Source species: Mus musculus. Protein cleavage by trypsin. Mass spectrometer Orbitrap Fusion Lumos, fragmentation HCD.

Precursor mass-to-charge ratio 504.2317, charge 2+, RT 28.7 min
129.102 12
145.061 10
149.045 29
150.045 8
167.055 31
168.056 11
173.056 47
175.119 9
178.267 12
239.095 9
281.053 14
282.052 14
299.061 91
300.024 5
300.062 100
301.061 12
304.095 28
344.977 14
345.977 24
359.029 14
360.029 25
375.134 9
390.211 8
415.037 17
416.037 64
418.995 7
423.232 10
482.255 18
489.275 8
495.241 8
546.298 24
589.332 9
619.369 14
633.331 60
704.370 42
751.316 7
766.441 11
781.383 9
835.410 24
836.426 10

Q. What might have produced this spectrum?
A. {"(+43.01)-EMASGVNTR": "high, 90%"}

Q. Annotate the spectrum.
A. y6 = 633.33 | b1 = 173.06 | y7 = 704.37 | b2 = 304.10 | y8 = 835.41 | y5 = 546.30 | a1 = 145.06 | b3 = 375.13 | y1 = 175.12 | y4 = 489.28 | y3 = 390.21

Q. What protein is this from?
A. V-type proton ATPase 116 kDa subunit a 1 (Atp6v0a1, Q9Z1G4), residues 263 to 271.

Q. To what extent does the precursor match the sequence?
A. That is an error of -1.3 ppm, since the calculated m/z is 504.2324.